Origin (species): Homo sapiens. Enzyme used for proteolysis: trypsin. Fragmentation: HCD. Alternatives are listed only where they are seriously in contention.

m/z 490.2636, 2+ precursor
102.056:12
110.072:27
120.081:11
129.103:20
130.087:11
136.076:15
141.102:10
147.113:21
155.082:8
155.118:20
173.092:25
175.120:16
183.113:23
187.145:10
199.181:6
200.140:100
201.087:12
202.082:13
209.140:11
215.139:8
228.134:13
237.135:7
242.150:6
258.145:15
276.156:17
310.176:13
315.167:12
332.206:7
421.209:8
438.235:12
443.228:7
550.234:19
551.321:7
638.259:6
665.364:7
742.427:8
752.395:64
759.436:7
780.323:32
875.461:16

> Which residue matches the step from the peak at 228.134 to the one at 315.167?
Spacing 87.033 -> serine (S), residue mass 87.032.

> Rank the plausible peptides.
NISNLQYK 99%

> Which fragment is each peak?
129.103 [y1-H2O]; 130.087 [y1-NH3]; 136.076 [imm(Y)]; 147.113 [y1]; 200.140 [a2]; 202.082 [internal-SN]; 228.134 [b2]; 242.150 [internal-LQ]; 310.176 [y2]; 315.167 [b3]; 421.209 [y3-NH3]; 438.235 [y3]; 443.228 [internal-SNLQ]; 551.321 [y4]; 665.364 [y5]; 752.395 [y6]

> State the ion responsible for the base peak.
m/z 200.140 corresponds to a2, i.e. the first 2 residues (NI), charge 1+, minus CO.

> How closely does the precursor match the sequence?
The calculated m/z is 490.2640, so the error is -0.8 ppm.

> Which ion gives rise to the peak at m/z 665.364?
The m/z 665.364 peak is y5, meaning the last 5 residues (NLQYK), charge 1+.